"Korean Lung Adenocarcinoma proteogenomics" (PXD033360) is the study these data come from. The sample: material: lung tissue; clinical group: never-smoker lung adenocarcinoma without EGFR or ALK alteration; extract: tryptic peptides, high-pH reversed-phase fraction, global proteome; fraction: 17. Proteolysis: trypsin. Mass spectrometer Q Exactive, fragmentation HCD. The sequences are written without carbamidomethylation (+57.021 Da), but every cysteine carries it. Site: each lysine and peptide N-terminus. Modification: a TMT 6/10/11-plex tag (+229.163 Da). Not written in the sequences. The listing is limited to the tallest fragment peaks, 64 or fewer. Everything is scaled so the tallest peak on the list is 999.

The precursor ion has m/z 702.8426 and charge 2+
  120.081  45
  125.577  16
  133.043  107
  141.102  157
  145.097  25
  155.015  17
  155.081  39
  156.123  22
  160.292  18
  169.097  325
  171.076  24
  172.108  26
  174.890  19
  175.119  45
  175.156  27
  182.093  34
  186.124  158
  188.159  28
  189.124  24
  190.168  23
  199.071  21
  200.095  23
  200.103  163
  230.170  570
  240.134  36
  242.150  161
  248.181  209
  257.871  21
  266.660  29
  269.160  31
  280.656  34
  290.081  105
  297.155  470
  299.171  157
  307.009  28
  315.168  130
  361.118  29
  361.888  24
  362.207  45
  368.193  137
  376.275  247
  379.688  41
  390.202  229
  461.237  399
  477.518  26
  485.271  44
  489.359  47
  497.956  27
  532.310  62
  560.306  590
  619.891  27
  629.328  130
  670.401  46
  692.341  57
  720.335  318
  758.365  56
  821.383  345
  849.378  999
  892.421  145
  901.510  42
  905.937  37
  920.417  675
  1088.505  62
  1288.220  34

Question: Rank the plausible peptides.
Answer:
- CAVCEAPAQAV	very high

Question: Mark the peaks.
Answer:
b5+ 849.378
b6+ 920.417
b3+ 560.306
cleaved tag 230.170
internal-PAQ 297.155
b2+ 461.237
a5+ 821.383
internal-AP 169.097
b4+ 720.335
b1+ 390.202
internal-AQ 200.103
y3-H2O+ 299.171
internal-AP-CO 141.102
a6+ 892.421
internal-APAQ 368.193
immonium C(cam) 133.043
internal-CE 290.081
b8+ 1088.505
a3+ 532.310
a4+ 692.341
a1+ 362.207
y5+ 485.271
internal-APA 240.134
internal-CEA 361.118
internal-AQ-CO 172.108
y2+ 189.124

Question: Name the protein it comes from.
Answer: Collagen alpha-4(IV) chain (COL4A4, P53420), residues 1566 to 1576.

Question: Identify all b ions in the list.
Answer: b1, b2, b3, b4, b5, b6 and b8.